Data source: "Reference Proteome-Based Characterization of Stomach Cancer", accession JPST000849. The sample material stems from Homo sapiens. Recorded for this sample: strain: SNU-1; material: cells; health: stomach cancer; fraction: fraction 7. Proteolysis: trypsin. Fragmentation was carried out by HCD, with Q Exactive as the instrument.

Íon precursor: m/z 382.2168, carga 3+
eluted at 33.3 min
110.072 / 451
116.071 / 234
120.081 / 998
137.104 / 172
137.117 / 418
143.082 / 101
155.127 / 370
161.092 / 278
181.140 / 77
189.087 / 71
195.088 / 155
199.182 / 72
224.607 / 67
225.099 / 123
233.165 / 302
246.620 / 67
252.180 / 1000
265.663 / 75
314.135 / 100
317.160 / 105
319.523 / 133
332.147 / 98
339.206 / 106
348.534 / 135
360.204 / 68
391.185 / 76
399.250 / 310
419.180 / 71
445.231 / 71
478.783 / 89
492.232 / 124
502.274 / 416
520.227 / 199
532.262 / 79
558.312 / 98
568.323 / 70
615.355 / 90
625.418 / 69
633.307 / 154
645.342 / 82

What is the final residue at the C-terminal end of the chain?
K, that is, lysine.

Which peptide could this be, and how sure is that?
1. TSHGHLIFPK(+8.01) (very high)

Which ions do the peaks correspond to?
155.127,y1
252.180,y2
399.250,y3
625.418,y5
478.783,y8(2+)
319.523,y8(3+)
348.534,y9(3+)
189.087,b2
520.227,b5
633.307,b6
317.160,b6(2+)
137.117,y1-H2O
161.092,a2
492.232,a5
195.088,HG internal
225.099,SH internal
332.147,HGH internal
419.180,SHGH internal
445.231,HGHL internal
110.072,Imm-H
120.081,Imm-F